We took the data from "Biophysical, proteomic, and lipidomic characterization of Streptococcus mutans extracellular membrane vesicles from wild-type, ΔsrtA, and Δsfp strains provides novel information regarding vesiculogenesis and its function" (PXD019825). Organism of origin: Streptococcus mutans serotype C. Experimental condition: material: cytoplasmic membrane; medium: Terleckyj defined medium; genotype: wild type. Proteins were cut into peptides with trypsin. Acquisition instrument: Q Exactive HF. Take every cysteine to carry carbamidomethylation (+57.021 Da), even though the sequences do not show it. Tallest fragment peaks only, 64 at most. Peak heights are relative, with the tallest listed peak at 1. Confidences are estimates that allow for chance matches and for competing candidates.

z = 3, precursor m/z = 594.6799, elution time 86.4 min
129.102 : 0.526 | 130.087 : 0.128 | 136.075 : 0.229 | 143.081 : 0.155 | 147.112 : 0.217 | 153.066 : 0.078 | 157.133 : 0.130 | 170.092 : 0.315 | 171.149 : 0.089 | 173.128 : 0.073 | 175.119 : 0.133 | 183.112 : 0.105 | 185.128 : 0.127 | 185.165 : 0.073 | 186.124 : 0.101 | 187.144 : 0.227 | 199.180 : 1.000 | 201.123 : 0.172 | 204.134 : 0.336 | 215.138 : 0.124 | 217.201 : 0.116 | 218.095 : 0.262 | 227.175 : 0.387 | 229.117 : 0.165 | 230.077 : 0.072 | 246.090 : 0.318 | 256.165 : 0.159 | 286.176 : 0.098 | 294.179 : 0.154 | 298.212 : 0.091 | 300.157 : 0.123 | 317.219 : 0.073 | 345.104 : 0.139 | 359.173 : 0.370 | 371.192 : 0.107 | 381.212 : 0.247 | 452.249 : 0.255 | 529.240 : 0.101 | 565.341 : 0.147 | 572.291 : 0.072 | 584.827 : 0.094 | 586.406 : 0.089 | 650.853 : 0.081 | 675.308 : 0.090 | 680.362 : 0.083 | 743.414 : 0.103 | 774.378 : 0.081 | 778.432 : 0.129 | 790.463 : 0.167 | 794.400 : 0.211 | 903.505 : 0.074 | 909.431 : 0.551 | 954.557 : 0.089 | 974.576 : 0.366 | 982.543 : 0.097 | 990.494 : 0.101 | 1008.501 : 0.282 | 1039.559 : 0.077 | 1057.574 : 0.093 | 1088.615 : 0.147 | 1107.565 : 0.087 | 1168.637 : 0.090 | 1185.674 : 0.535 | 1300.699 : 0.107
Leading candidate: LIAALDPNGFRPLSIGK
Confidence in the match: confident
Modified residues: none
Elemental formula: C82H136N22O22
Theoretical neutral mass: 1781.0200 Da
Precursor error: -1.2 ppm
Share of listed intensity explained: 42%
Backbone bonds with an ion: 10 of 16
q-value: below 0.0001
Protein: Amidophosphoribosyltransferase (purF, A0AAX1K2K2)
Location: 179-195
Species: Streptococcus mutans
Precursor neutral mass: 1781.018 Da
Residues whose order the peaks leave open: A4-L5, G9-R11, P12-S14
Peak identities:
129.102 y1-H2O
130.087 y1-NH3
147.112 y1
186.124 y2-H2O
199.180 a2
204.134 y2
227.175 b2
256.165 internal IAA
298.212 b3
300.157 internal ALD
317.219 y3
371.192 internal AALD
572.291 internal PNGFR
584.827 b11^2
650.853 y12^2
778.432 y15^2
974.576 y9
1088.615 y10
1168.637 b11
1185.674 y11
1300.699 y12
Probably mixed in: NMISTQVVDNDLASFK, 3+, precursor 594.63. Ions: b2 246.090, y2 294.179, b3 359.173, y3 381.212, y4 452.249, b6 675.308, y6 680.362, b7 774.378, y7 794.400, y8 909.431, y9 1008.501, y10 1107.565